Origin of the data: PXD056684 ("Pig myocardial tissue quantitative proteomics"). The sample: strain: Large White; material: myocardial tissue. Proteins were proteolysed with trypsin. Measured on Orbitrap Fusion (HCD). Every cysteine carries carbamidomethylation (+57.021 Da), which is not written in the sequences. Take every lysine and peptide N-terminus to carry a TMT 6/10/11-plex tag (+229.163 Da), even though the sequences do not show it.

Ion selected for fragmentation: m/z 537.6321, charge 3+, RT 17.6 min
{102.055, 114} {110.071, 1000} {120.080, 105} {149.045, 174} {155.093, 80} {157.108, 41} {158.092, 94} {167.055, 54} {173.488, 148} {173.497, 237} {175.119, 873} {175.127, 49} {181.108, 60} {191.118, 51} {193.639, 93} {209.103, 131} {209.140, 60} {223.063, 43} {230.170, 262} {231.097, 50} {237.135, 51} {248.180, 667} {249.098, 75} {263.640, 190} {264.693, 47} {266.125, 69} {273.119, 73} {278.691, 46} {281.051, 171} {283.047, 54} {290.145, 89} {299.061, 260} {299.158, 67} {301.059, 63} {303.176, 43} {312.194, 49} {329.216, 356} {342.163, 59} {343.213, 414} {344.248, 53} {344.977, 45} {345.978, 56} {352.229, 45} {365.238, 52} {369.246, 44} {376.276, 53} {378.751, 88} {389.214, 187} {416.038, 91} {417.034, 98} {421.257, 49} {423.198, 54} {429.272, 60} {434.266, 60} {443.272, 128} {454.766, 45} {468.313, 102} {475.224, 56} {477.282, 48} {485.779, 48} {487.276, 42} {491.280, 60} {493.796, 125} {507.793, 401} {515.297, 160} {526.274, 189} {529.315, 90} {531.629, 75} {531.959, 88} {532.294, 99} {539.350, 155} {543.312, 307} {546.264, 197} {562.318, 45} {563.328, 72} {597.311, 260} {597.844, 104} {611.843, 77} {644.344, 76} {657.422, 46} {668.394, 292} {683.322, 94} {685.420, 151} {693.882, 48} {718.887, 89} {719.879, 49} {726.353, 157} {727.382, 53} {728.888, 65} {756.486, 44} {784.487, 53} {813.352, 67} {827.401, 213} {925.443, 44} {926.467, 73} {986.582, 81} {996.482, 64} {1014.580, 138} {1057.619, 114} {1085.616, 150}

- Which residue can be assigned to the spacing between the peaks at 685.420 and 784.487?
  The observed gap, 99.067, agrees with the residue mass of valine (V), 99.068.

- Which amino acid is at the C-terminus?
  R = arginine.

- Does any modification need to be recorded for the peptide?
  Modifications to report: none.

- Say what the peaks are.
  110.071 immonium H, 175.119 y(1), 343.213 b(4)++, 507.793 b(7)++, 543.312 b(8)++, 668.394 b(4)-NH3, 230.170 tag ion, 597.311 y(5), 827.401 y(7), 263.640 y(4)++, 526.274 y(4), 389.214 y(3), 726.353 y(6), 539.350 b(3)-NH3, 685.420 b(4), 1085.616 b(8), 1014.580 b(7), 209.103 internal AH, 443.272 b(6)++, 102.055 immonium E, 1057.619 a(8), 468.313 b(2)-NH3, 532.294 precursor-NH3+++ iso1, 158.092 y(1)-NH3, 193.639 b(1)++, 718.887 b(11)++, 290.145 y(2), 531.959 precursor-NH3+++, 986.582 a(7), 611.843 b(9)++, 531.629 precursor-H2O+++, 273.119 y(2)-NH3, 926.467 y(8), 299.158 y(5)++, 209.140 internal HV-CO, 434.266 b(6)-H2O++, 181.108 internal AH-CO, 423.198 internal AHVD, 784.487 b(5), 237.135 internal HV, 231.097 internal TE, 278.691 b(3)++, 657.422 a(4), 157.108 y(1)-H2O

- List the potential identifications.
  RVAEVTEAHVDR
Confidence: 99%
Could also be: none in contention

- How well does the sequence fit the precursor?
  The calculated m/z is 537.6319, so the error is +0.3 ppm.

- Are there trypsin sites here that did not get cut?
  1 altogether: after R1.